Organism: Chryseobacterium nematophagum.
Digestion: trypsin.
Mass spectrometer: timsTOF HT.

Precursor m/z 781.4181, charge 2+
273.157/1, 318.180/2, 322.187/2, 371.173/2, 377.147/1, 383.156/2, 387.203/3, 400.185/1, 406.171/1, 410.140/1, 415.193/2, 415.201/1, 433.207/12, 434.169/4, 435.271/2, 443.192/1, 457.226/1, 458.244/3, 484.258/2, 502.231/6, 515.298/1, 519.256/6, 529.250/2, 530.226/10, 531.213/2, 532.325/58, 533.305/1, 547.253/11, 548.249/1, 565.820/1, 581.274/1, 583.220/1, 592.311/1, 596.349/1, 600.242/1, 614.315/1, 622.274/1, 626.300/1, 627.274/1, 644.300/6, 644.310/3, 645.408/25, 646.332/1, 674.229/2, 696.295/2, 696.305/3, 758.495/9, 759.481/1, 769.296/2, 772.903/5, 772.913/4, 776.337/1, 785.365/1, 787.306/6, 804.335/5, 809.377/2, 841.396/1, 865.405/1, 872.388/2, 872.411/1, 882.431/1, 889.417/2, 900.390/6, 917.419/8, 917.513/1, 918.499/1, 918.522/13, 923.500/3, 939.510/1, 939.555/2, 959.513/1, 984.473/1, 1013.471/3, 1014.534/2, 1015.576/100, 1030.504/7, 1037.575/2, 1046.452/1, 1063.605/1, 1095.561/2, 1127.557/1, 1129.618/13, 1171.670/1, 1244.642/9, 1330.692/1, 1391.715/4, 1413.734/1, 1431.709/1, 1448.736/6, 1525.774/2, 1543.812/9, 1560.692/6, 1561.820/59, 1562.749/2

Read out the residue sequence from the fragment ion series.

The 2+ precursor ion, m/z 781.4181, has neutral mass 1560.822 Da.

y ions read from the C-terminal end; the starting point is water plus a proton (19.018):
y2 322.187: +303.169 = a gap that may be F + R (this step gives no order)
y3 435.271: +113.084 = L/I
y4 532.325: +97.054 = P
y5 645.408: +113.083 = L/I
y6 758.495: +113.087 = L/I
y7 918.522: +160.027 = C(+57.02)
y8 1015.576: +97.054 = P
y9 1129.618: +114.042 = N
y10 1244.642: +115.024 = D
y11 1391.715: +147.073 = F
y12 1448.736: +57.021 = G
MH+ minus the last y ion: 113.09 = L/I

Start at 1.007 (a proton) and follow the b series from the N-terminus:
b 318.180: +317.173 = an unassigned stretch
b 433.207: +115.027 = D
b 547.253: +114.046 = N
b 644.300: +97.047 = P
b 804.335: +160.035 = C(+57.02)
b 917.419: +113.084 = L/I
b 1030.504: +113.085 = L/I
b 1127.557: +97.053 = P
How far from the last b ion to MH+ minus water? 416.26 = an unassigned stretch

Reading, N- to C-terminus: LGFDNPC(+57.02)LLPL[gap 303.169] (unresolved stretches are given as masses). Read L as L or I.

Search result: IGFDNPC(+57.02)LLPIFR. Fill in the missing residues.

303.169 Da is FR, whose residues add up to 303.170.
Its calculated mass is 1560.812 Da, and the precursor gives 1560.822.

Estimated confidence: secure, 99%
Explained peaks: 318.180 = b(3); 322.187 = y(2); 371.173 = PC(+57.02)L internal; 377.147 = FDN internal; 387.203 = C(+57.02)LL internal; 415.201 = b(4)-18; 433.207 = b(4); 434.169 = GFDN internal; 435.271 = y(3); 484.258 = PC(+57.02)LL internal; 515.298 = y(4)-17; 519.256 = a(5); 530.226 = b(5)-17; 532.325 = y(4); 547.253 = b(5); 614.315 = y(10)-17(2+); 627.274 = b(6)-17; 644.300 = b(6); 645.408 = y(5); 758.495 = y(6); 772.903 = precursor-17(2+); 776.337 = a(7); 787.306 = b(7)-17; 804.335 = b(7); 900.390 = b(8)-17; 917.419 = b(8); 918.522 = y(7); 1013.471 = b(9)-17; 1015.576 = y(8); 1030.504 = b(9); 1127.557 = b(10); 1129.618 = y(9); 1244.642 = y(10); 1391.715 = y(11); 1431.709 = y(12)-17; 1448.736 = y(12); 1561.820 = precursor